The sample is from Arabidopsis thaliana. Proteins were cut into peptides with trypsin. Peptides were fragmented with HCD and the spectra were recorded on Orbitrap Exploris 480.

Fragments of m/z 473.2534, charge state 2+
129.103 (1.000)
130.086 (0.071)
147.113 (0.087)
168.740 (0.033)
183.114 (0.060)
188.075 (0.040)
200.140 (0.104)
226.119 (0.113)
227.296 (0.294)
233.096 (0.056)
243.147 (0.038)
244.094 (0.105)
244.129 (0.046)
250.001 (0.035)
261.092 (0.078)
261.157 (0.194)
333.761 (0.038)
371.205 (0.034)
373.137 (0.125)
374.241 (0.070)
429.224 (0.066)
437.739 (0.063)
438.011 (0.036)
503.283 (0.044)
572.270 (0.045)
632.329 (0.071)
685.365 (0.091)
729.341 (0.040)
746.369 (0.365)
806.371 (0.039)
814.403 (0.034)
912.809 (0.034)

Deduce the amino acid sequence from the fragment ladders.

The precursor's neutral mass is 944.492 Da, given m/z 473.2534 and charge 2+.

y ladder from the C-terminus, baseline water + proton = 19.018:
y1 147.113: +128.095 = K
y2 261.157: +114.044 = N
y3 374.241: +113.084 = L/I
y4 503.283: +129.042 = E
y5 632.329: +129.046 = E
y6 746.369: +114.040 = N
Remainder from the last y ion to MH+: 199.13 = a mass that would fit A + K

b ladder as read from the N-terminus, with a proton (1.007) as the base:
b2 200.140: +199.133 = a mass that would fit A + K
b? 572.270: +372.130 = a gap, left open
From the last b ion to the whole peptide (MH+ - H2O): 355.22 = a gap, left open

The steps fix [gap 199.133]NEELNK, where a mass stands for residues that they leave open. Any L could be I.

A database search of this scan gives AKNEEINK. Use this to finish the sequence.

The gap of 199.133 is AK, calculated 199.132.
The whole peptide comes to 944.493 Da, against 944.492 measured.

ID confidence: very strong
Annotation: 129.103 is y(1)-H2O; 130.086 is y(1)-NH3; 147.113 is y(1); 183.114 is b(2)-NH3; 200.140 is b(2); 243.147 is y(2)-H2O; 244.129 is y(2)-NH3; 261.157 is y(2); 373.137 is int(NEE); 374.241 is y(3); 429.224 is y(7)-NH3 2+; 437.739 is y(7) 2+; 503.283 is y(4); 572.270 is b(5); 632.329 is y(5); 729.341 is y(6)-NH3; 746.369 is y(6)